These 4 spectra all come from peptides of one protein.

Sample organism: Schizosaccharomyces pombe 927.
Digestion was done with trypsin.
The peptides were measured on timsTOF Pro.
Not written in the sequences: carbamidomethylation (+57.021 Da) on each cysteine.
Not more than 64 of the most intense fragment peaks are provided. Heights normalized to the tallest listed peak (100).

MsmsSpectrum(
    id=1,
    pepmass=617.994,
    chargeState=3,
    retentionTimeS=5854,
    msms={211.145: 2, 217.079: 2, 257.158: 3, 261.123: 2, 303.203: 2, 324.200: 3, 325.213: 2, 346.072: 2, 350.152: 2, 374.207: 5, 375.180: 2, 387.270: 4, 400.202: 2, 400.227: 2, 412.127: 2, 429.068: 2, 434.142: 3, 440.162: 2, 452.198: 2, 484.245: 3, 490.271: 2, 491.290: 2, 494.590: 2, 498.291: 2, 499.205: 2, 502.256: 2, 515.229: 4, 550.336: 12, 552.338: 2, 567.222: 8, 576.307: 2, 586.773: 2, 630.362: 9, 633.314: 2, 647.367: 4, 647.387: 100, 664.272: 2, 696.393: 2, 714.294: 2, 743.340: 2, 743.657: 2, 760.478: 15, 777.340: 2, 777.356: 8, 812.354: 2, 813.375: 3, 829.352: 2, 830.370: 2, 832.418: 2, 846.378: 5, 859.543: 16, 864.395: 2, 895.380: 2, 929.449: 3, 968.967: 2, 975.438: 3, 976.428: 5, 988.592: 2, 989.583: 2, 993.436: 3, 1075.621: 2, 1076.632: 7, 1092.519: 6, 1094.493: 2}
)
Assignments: 387.270 (y3+), 550.336 (y4+), 647.387 (y5+), 324.200 (y5++), 760.478 (y6+), 859.543 (y7+), 988.592 (y8+), 1075.621 (y9+), 567.222 (b5+), 664.272 (b6+), 777.356 (b7+), 864.395 (b8+), 993.436 (b9+), 1092.519 (b10+), 257.158 (y2-NH3+), 630.362 (y5-NH3+), 846.378 (b8-H2O+), 975.438 (b9-H2O+), 211.145 (int(PI)), 261.123 (int(PY)), 374.207 (int(LPY))
Shortlist:
  YVSCGPISEVLPYLVR, probability 99%

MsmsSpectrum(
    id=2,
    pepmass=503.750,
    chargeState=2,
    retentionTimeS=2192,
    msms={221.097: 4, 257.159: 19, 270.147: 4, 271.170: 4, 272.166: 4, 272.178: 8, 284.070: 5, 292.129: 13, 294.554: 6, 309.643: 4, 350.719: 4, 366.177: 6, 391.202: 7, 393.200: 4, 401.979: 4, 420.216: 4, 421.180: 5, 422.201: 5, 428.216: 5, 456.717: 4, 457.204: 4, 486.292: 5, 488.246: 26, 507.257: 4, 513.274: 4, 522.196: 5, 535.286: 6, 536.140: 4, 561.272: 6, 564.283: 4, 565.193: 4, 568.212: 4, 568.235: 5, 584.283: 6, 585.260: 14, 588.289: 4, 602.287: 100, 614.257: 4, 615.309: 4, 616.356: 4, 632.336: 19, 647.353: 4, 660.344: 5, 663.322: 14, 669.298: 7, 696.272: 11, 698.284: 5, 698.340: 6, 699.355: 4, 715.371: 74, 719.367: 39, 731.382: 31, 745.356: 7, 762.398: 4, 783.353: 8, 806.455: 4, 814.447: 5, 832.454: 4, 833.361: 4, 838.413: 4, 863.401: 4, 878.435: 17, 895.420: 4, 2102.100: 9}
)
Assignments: 488.246 (y4+), 602.287 (y5+), 715.371 (y6+), 878.435 (y7+), 292.129 (b3+), 584.283 (y5-H2O+), 585.260 (y5-NH3+), 698.340 (y6-NH3+)
Shortlist:
  GAYLNSEPR, probability 99%

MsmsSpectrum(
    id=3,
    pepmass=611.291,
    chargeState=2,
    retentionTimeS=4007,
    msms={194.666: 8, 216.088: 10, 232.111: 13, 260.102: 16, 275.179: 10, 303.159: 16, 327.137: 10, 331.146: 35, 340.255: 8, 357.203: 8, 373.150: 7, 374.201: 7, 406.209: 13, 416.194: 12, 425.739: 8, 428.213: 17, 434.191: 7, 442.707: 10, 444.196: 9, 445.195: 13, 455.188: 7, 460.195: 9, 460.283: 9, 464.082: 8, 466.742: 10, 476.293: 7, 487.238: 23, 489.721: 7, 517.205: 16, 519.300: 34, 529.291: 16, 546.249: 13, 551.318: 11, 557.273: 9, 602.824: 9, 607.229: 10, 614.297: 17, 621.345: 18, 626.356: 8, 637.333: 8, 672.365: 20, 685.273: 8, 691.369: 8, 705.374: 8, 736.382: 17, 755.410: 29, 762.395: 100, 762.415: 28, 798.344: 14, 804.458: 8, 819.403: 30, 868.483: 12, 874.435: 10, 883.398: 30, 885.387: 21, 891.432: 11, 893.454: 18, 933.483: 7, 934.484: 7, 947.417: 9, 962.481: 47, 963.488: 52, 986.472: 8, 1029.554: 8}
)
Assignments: 406.209 (y4+), 519.300 (y5+), 705.374 (y6+), 762.395 (y7+), 891.432 (y8+), 962.481 (y9+), 260.102 (b2+), 331.146 (b3+), 460.195 (b4+), 517.205 (b5+), 947.417 (b8+), 685.273 (b6-H2O+), 232.111 (a2+), 373.150 (int(EGW)), 963.488 (y9+ isotope)
Shortlist:
  CVAEGWLMGAK, probability 99%

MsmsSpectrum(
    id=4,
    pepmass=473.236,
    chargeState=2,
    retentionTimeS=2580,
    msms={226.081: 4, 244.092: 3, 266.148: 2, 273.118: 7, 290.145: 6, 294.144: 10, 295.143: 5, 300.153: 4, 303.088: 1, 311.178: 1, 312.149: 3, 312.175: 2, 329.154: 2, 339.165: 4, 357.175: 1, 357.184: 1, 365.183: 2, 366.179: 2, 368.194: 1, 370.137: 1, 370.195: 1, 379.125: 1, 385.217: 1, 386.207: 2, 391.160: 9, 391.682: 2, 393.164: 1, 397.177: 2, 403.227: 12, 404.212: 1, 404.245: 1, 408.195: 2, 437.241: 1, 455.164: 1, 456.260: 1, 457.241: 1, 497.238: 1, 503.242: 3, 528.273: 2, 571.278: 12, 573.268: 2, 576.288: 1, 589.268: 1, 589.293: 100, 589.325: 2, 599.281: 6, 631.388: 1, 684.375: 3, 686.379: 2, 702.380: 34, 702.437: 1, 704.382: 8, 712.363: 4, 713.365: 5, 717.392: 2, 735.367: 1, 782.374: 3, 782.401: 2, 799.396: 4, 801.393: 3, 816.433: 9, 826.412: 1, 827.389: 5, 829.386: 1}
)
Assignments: 290.145 (y2+), 403.227 (y3+), 589.293 (y5+), 702.380 (y6+), 816.433 (y7+), 244.092 (b2+), 357.175 (b3+), 273.118 (y2-NH3+), 385.217 (y3-H2O+), 386.207 (y3-NH3+), 456.260 (y4-H2O+), 457.241 (y4-NH3+), 571.278 (y5-H2O+), 684.375 (y6-H2O+), 799.396 (y7-NH3+), 226.081 (b2-H2O+), 339.165 (b3-H2O+), 300.153 (int(IDA))
Shortlist:
  ENIDALDR, probability 99%

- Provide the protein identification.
  Probable proline dehydrogenase, mitochondrial (SPCC70.03c, O74524).

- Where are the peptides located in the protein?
  CVAEGWLMGAK (317-327), GAYLNSEPR (331-339), YVSCGPISEVLPYLVR (449-464), ENIDALDR (468-475).

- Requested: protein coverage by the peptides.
  That is 44 of 492 residues, so 9%.